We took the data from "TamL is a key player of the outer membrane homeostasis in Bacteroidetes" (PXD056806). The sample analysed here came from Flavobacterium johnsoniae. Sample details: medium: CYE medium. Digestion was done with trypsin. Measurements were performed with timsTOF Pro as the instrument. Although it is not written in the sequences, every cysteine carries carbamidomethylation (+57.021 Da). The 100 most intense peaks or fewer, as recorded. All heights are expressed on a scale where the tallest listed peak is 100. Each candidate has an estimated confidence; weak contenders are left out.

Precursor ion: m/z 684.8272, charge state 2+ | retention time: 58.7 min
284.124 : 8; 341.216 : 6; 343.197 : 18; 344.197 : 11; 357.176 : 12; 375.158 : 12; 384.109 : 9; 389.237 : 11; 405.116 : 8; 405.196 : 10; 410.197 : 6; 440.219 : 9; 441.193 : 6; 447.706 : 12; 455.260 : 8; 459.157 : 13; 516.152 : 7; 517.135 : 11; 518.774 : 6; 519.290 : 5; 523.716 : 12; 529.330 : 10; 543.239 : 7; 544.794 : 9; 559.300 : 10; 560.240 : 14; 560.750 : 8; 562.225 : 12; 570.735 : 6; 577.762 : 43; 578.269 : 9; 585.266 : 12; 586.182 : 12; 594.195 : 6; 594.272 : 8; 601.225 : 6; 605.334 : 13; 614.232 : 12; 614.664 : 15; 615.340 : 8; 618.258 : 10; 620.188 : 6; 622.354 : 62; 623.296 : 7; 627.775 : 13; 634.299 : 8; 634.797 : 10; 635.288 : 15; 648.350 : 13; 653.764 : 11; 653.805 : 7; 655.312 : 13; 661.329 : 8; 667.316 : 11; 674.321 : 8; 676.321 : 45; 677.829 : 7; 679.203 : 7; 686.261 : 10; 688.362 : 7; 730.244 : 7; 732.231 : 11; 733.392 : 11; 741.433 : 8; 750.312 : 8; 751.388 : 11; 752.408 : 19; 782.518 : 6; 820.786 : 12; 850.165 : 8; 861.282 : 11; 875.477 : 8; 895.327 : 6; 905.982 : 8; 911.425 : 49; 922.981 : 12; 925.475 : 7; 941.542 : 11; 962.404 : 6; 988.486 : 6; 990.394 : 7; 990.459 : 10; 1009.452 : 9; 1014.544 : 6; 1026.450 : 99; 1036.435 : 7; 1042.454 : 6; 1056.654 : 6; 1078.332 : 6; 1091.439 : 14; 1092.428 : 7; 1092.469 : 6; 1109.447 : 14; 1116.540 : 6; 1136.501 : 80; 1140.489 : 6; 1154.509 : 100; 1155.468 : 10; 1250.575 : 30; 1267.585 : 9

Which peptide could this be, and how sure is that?
TLQDCESQFLK - very strong, 99%

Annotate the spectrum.
y5 at 622.35, y6 at 751.39, y7 at 911.43, y8 at 1026.45, y9 at 1154.51, y9++ at 577.76, y10 at 1267.59, y10++ at 634.30, b3 at 343.20, b5 at 618.26, b9 at 1109.45, y5-NH3 at 605.33, y6-H2O at 733.39, y7-NH3++ at 447.71, y9-H2O at 1136.50, y10-NH3 at 1250.58, b4-H2O at 440.22, b4-NH3 at 441.19, b5-NH3 at 601.23, b9-H2O at 1091.44, b9-NH3 at 1092.43, parent-NH3++ at 676.32, LQD internal at 357.18, y9++ iso1 at 578.27, y10++ iso1 at 634.80

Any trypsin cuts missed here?
There are none.

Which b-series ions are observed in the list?
b3, b5 and b9.

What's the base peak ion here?
Peak m/z 1154.509 -> y9: the last 9 residues (QDCESQFLK), charge 1+.

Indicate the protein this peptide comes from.
Outer membrane protein, cobalt-zinc-cadmium efflux system (SAMN05444388_1216, A0A1M5VY65), residues 24 to 34; number of other genes with the same peptide: 1.